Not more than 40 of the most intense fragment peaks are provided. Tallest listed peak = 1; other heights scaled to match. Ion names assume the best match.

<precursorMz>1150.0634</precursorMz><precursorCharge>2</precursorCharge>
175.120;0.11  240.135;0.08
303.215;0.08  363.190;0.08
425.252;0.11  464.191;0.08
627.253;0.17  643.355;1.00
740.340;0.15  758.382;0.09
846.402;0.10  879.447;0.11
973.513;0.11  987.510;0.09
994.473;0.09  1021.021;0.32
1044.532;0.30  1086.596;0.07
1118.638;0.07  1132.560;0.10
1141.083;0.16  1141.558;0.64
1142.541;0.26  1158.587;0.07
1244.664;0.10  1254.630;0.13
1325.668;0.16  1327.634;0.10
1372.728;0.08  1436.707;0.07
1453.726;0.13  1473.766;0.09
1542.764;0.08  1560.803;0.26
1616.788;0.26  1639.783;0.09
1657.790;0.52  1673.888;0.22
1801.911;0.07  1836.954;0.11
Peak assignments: int(PAA) at 240.135, y3 at 363.190, int(PAAK(+57.02)) at 425.252, b7 at 846.402, y8 at 879.447, y9 at 994.473, y18²⁺ at 1021.021, b10 at 1158.587, y11 at 1254.630, y12 at 1325.668, y13-NH3 at 1436.707, y13 at 1453.726, y14 at 1616.788, y15 at 1801.911
Best match: EEPAAK(+57.02)YQAIFDNTTSLTDK 90%
Mods: carbamidomethylation on K6 | Theoretical neutral mass: 2298.1016 Da | Precursor mass error: +4.6 ppm | Share of listed intensity explained: 26% | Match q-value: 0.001 | Species: Homo sapiens | Precursor neutral mass: 2298.112 Da | Residues whose order the peaks leave open: P3-A5, N13-L17, T18-K20

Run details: Sample organism: Homo sapiens. Conditions of this sample: strain: HEK293T; material: cells; genotype: overexpression of Flag-tagged human RIPK1; treatment: anti-Flag pull-down of Flag-RIPK1; extract: anti-Flag immunoprecipitate, in-gel tryptic digest. Cleavage enzyme: trypsin. The instrument was Orbitrap Fusion, and the fragmentation method was HCD.